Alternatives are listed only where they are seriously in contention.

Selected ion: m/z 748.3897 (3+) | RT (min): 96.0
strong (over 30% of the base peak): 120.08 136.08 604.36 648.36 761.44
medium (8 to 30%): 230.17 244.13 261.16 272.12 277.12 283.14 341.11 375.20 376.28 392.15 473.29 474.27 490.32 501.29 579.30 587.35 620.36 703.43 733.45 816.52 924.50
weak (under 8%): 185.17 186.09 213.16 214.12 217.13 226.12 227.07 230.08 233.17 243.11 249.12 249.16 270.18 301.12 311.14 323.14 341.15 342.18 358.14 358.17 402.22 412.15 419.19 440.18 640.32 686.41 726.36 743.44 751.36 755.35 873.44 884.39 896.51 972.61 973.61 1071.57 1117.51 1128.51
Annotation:
y1 +K(+229.16) 376.28
y2 +N 490.32
y3 +N 604.36
y4 +V 703.43
y5 +I 816.52
y7 +GV 972.61
b3 +DGV 272.12
b4 +F 419.19
y2-NH3 473.29
y4-NH3 686.41
a3 244.13
int NAG 243.11
int GVI 270.18
int DNA 301.12
int NAGV 342.18
int DNAG 358.14
int FED 392.15
int YFE 440.18
Imm-F 120.08
Imm-Y 136.08
cleaved tag 230.17
y7 13C 973.61
Best match: DGVFLYFEDNAGVIVNNK(+229.16)
Confidence in the match: 0.90
Elemental formula: C100[13C]4H156N23[15N]O31 | Explained intensity: 47% | Bond coverage: 8 of 17 | Organism: Homo sapiens | Order not fixed by the main ion series: D1-V3, L5-A11, G12-V13

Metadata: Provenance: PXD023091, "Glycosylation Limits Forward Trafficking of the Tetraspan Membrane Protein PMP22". Material from Homo sapiens was analysed. Conditions of this sample: strain: HEK293; material: cell lysate; treatment: anti-myc co-immunoprecipitation (PMP22 bait); extract: anti-myc immunoprecipitate; method: TMT 6-plex, MudPIT LC-MS/MS. Digested with trypsin. The method of fragmentation was HCD.